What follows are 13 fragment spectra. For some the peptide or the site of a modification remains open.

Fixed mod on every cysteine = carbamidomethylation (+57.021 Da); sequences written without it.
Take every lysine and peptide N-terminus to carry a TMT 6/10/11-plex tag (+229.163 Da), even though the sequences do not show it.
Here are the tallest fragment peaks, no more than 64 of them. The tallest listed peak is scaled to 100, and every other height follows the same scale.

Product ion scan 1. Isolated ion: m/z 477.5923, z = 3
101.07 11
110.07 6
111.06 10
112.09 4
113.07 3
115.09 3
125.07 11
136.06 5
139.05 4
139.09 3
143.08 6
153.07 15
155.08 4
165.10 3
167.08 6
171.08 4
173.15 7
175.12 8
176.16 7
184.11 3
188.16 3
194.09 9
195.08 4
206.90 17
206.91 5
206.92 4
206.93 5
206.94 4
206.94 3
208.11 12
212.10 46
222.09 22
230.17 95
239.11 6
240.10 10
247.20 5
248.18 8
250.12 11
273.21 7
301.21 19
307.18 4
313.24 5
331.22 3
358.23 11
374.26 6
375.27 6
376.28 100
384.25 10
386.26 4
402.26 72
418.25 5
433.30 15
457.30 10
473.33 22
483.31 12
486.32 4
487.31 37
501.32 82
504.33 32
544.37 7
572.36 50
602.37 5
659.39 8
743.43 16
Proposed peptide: ATVASS(ph)TQK
Match probability: 0.70
Lower-ranked matches: ATVASST(ph)QK 0.20; ATVAS(ph)STQK 0.05
These differ only in where the modification sits.
Explained peaks, taking the likeliest candidate:
376.28 → y1+
230.17 → intact tag
501.32 → b3+
402.26 → b2+
572.36 → b4+
487.31 → y2-NH3+
504.33 → y2+
473.33 → a3+
301.21 → b1+
483.31 → b3-H2O+
101.07 → imm(Q)
384.25 → b2-H2O+
659.39 → b5+
273.21 → a1+
544.37 → a4+
374.26 → a2+
486.32 → y2-H2O+

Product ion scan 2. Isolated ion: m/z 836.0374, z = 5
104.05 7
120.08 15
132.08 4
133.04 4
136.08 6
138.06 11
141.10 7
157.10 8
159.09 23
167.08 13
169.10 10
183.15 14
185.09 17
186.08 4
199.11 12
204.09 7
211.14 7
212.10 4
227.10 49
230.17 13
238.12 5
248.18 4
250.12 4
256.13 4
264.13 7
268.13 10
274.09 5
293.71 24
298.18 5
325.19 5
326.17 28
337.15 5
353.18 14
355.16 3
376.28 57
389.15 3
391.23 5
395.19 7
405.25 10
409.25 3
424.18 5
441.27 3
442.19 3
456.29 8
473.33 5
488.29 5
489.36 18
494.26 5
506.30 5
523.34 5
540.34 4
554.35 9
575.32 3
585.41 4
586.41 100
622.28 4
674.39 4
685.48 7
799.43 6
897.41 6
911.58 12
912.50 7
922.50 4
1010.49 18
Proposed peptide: no confident match

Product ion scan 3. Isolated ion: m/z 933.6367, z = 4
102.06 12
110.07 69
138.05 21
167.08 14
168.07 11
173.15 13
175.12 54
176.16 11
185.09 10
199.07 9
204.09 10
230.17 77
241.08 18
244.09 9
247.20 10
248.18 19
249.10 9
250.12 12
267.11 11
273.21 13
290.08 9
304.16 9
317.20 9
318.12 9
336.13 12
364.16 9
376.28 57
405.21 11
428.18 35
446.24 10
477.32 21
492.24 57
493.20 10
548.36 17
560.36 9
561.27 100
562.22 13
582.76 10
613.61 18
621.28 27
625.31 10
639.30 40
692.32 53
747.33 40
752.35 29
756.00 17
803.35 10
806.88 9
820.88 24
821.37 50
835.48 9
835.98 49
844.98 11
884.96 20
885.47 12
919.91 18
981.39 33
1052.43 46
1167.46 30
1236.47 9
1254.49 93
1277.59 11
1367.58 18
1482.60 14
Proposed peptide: none found

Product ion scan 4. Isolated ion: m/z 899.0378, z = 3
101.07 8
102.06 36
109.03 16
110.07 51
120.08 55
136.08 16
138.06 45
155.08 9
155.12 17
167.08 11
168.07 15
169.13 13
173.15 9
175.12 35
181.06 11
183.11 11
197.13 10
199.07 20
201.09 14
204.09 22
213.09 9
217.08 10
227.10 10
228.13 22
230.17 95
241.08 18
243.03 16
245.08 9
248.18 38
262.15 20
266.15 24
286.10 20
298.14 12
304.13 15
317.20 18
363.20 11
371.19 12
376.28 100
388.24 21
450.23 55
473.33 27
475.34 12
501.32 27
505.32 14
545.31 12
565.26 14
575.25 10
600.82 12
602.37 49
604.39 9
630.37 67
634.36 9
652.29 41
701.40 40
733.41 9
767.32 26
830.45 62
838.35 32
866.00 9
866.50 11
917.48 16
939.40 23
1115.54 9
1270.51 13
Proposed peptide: no peptide assigned

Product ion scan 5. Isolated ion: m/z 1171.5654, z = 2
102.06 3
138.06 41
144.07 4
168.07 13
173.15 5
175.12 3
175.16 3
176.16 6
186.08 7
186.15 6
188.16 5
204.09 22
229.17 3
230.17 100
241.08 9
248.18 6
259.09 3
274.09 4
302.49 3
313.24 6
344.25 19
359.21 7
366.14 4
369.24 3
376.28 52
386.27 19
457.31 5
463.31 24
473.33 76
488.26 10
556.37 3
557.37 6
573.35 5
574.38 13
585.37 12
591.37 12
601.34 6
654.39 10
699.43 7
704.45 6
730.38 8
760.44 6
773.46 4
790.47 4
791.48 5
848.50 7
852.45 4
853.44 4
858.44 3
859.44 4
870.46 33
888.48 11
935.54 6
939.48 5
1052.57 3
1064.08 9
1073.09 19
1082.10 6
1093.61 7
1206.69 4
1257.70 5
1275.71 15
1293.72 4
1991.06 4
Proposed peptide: unassigned

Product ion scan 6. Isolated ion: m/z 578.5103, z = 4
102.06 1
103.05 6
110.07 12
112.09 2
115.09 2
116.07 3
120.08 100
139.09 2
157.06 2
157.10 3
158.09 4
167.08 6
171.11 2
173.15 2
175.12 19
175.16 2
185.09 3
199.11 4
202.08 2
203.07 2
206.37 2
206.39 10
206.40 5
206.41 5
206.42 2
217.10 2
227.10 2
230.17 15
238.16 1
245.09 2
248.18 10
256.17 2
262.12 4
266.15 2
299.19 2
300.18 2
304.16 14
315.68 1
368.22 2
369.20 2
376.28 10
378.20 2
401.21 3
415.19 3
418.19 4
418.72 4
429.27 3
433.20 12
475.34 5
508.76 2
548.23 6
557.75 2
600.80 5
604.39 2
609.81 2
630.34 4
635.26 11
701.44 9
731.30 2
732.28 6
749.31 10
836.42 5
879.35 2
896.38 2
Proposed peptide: ERDHS(ph)PTPSVFNSDEER
Match probability: 0.90
Lower-ranked matches: ERDHSPT(ph)PSVFNSDEER 0.05
These differ only in where the modification sits.
Explained peaks, taking the likeliest candidate:
120.08 → imm(F)
175.12 → y1+
230.17 → intact tag
304.16 → y2+
110.07 → imm(H)
433.20 → y3+
635.26 → y5+
749.31 → y6+
732.28 → y6-NH3+
167.08 → int(PS-H2O)
548.23 → y4+
836.42 → b5-H3PO4+
630.34 → b3+
158.09 → y1-NH3+
199.11 → int(PT)
262.12 → int(FN)
418.72 → b5-H3PO4++
415.19 → y3-H2O+
157.10 → int(PS-CO)
185.09 → int(PS)
879.35 → y7-NH3+
112.09 → imm(R-NH3)
896.38 → y7+
557.75 → b7-H2O++
171.11 → int(PT-CO)
731.30 → y6-H2O+
203.07 → int(SD)
609.81 → b9-H3PO4++
202.08 → int(NS)
315.68 → b3++
102.06 → imm(E)

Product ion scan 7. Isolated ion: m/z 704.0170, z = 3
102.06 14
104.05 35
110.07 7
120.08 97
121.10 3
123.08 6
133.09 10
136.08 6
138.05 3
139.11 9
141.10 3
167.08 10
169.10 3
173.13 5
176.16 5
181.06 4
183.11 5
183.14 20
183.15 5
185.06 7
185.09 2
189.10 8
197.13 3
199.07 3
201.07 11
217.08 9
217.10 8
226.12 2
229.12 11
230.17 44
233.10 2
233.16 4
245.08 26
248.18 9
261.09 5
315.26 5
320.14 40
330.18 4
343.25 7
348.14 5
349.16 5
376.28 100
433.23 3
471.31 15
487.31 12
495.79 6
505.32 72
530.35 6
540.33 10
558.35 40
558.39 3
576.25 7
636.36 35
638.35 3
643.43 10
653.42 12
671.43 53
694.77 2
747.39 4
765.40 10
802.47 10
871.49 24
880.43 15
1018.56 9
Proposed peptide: unidentified

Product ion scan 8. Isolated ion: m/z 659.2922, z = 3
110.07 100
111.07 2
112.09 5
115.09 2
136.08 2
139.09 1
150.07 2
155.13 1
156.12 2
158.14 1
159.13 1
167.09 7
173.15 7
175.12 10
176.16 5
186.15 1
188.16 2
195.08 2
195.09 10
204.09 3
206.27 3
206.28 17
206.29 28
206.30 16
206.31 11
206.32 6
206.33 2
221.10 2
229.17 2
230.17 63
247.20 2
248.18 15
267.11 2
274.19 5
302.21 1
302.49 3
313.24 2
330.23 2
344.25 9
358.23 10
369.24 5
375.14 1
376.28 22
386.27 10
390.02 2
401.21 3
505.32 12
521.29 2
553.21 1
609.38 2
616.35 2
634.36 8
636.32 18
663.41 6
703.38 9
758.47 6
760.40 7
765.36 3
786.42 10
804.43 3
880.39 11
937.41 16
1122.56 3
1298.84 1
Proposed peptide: QYDEDGHTS(ph)EEK
Match probability: 0.90
Lower-ranked matches: QYDEDGHT(ph)SEEK 0.10
These differ only in where the modification sits.
Explained peaks, taking the likeliest candidate:
110.07 → imm(H)
230.17 → intact tag
376.28 → y1+
636.32 → b3+
937.41 → b6+
505.32 → y2+
880.39 → b5+
358.23 → b1+
195.09 → int(GH)
703.38 → y4-H3PO4+
634.36 → y3+
167.09 → int(GH-CO)
765.36 → b4+
804.43 → y5-H3PO4+
330.23 → a1+
521.29 → b2+
136.08 → imm(Y)
616.35 → y3-H2O+

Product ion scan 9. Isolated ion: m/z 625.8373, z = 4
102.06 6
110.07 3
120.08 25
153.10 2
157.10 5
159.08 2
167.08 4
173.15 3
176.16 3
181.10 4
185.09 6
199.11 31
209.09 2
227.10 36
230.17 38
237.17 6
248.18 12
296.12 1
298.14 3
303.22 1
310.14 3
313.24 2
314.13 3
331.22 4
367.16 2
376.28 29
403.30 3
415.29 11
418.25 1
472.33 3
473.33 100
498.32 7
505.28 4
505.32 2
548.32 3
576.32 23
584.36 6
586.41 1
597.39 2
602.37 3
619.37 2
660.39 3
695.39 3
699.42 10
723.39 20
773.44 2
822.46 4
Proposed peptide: TSSAFVGKT(ph)PEASPEPK
Match probability: 0.85
Lower-ranked matches: TSSAFVGKTPEAS(ph)PEPK 0.10
These differ only in where the modification sits.
Explained peaks, taking the likeliest candidate:
473.33 → y2+
230.17 → intact tag
227.10 → int(PE)
199.11 → int(PE-CO)
376.28 → y1+
120.08 → imm(F)
576.32 → b4+
723.39 → b5+
415.29 → int(GK)
699.42 → y4+
237.17 → y2++
185.09 → int(SP)
102.06 → imm(E)
584.36 → y3-H2O+
157.10 → int(VG)
822.46 → b6+
331.22 → b1+
167.08 → int(SP-H2O)
505.28 → b3+
660.39 → b9-H3PO4++
314.13 → int(SPE)
695.39 → a5+
298.14 → int(PEA)
548.32 → a4+
602.37 → y3+
209.09 → int(PE-H2O)
159.08 → int(SA)
773.44 → b11-H3PO4++
296.12 → int(SPE-H2O)
418.25 → b2+
303.22 → a1+

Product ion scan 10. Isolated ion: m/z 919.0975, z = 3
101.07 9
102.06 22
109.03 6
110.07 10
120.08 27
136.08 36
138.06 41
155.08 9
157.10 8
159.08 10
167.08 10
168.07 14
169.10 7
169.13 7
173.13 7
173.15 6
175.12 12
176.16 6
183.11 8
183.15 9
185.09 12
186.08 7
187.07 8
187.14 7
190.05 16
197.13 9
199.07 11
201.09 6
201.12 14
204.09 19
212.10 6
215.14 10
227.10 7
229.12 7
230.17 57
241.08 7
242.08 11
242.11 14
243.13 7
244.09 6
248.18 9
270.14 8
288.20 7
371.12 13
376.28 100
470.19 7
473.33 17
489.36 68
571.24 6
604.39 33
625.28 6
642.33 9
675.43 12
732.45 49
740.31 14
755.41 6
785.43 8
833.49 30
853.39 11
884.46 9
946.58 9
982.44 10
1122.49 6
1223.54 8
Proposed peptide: none found

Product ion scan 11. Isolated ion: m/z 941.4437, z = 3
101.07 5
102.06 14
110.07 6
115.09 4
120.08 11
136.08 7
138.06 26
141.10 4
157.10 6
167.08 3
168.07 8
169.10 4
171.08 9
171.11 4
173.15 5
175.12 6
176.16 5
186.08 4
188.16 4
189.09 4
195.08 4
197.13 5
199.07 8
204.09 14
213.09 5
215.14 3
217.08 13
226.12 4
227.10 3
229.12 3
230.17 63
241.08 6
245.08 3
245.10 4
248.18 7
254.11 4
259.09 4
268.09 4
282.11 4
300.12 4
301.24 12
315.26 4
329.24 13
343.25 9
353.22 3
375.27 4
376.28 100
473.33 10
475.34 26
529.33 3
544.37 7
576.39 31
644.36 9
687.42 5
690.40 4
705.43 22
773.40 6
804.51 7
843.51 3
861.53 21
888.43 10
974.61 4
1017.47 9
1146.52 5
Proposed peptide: unassigned

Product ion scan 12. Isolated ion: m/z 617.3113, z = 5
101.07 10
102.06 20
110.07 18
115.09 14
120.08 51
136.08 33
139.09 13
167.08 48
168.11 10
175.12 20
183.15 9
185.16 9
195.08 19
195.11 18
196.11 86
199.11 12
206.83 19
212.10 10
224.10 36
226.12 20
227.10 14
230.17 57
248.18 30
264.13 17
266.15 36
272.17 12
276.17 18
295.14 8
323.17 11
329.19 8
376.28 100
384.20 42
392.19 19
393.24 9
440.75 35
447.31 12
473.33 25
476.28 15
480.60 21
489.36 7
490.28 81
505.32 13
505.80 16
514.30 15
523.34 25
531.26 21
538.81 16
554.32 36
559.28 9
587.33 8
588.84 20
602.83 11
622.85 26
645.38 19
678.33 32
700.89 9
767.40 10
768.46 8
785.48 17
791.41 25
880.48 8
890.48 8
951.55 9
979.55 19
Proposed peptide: RHEDLVPPAGS(ph)PELS(ph)PPQPLFRPR as its M+1 isotope
Match probability: 0.99
Explained peaks:
490.28 → b6++
230.17 → intact tag
120.08 → imm(F)
384.20 → b4++
266.15 → int(PPA)
554.32 → y9++
440.75 → b5++
622.85 → b9++
588.84 → y10-H3PO4++
175.12 → y1+
226.12 → int(PAG)
102.06 → imm(E)
645.38 → y11-H3PO4++
979.55 → b6+
110.07 → imm(H)
785.48 → y6+
538.81 → b7++
505.80 → y8++
505.32 → b2-H2O+
272.17 → y2+
323.17 → int(PPQ)
101.07 → imm(Q)
767.40 → b4+
951.55 → a6+
393.24 → y6++
768.46 → y6-NH3+
880.48 → b5+
587.33 → b8++

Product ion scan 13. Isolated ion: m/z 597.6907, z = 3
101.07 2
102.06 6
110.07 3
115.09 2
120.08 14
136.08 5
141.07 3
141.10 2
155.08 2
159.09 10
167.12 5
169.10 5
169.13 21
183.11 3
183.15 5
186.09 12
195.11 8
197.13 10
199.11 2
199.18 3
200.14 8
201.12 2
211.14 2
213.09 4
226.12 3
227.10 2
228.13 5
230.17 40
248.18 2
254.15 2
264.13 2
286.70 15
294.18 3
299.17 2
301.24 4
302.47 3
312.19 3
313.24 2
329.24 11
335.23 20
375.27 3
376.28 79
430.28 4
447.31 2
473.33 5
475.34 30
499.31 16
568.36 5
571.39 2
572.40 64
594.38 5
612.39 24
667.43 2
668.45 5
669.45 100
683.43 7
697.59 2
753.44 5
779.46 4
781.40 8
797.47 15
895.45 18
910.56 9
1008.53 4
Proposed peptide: VTS(ph)LANLIPPVK as its M+1 isotope
Match probability: 0.98
Explained peaks:
669.45 → y4+
376.28 → y1+
572.40 → y3+
230.17 → intact tag
475.34 → y2+
612.39 → b4-H3PO4+
169.13 → int(PV-CO)
335.23 → y4++
895.45 → b6+
499.31 → b3-H3PO4+
286.70 → y3++
797.47 → b6-H3PO4+
186.09 → int(AN)
329.24 → b1+
197.13 → int(PV)
910.56 → b7-H3PO4+
195.11 → int(PP)
781.40 → b5+
200.14 → int(NL-CO)
683.43 → b5-H3PO4+
228.13 → int(NL)
167.12 → int(PP-CO)
183.15 → int(IP-CO)
301.24 → a1+
430.28 → b2+
1008.53 → b7+
294.18 → int(PPV)
211.14 → int(IP)
299.17 → int(LAN)

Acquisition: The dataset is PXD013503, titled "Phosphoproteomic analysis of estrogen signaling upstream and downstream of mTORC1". Sample origin: Homo sapiens. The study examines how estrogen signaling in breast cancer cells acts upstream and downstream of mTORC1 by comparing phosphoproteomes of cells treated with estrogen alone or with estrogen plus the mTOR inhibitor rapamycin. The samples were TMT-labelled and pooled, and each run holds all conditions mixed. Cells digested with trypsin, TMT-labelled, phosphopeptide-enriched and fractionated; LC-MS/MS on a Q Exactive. The instrument used was Q Exactive.